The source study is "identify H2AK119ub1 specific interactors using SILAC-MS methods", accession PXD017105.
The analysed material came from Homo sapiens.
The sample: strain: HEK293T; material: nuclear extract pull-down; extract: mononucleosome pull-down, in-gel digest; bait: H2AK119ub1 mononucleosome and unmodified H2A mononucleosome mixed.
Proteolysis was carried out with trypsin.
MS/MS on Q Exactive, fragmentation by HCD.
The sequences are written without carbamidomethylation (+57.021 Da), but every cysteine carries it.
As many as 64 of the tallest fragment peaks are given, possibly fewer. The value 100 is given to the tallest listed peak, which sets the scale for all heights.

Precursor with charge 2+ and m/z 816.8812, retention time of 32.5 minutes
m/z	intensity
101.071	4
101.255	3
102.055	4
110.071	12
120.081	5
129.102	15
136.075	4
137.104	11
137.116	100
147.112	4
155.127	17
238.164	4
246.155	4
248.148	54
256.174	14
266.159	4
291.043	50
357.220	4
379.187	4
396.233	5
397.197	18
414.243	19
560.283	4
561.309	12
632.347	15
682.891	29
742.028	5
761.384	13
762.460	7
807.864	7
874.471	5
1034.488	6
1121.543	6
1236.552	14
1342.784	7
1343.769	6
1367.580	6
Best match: EK(+8)MDSCIEAFGTTK(+8)
Match confidence: 99%
Other candidates: none
Mods: a heavy SILAC label on K2 and a heavy SILAC label on K14
Elemental formula: C55[13C]12H109N13[15N]4O25S2
Bond coverage: 12 of 13
From protein: DNA-directed RNA polymerase I subunit RPA49 (POLR1E, Q9GZS1)
Residues: 133-146
Residues the ladder does not order: E1-K2
Ion assignments:
101.071	4	n/a
101.255	3	n/a
102.055	4	a1
110.071	12	n/a
120.081	5	immonium F
129.102	15	n/a
136.075	4	n/a
137.104	11	n/a
137.116	100	y1-H2O
147.112	4	n/a
155.127	17	y1
238.164	4	a2
246.155	4	n/a
248.148	54	b2-H2O
256.174	14	y2
266.159	4	b2
291.043	50	n/a
357.220	4	y3
379.187	4	b3-H2O
396.233	5	y4-H2O
397.197	18	b3
414.243	19	y4
560.283	4	n/a
561.309	12	y5
632.347	15	y6
682.891	29	n/a
742.028	5	n/a
761.384	13	y7
762.460	7	n/a
807.864	7	precursor-H2O++
874.471	5	y8
1034.488	6	y9
1121.543	6	y10
1236.552	14	y11
1342.784	7	n/a
1343.769	6	n/a
1367.580	6	y12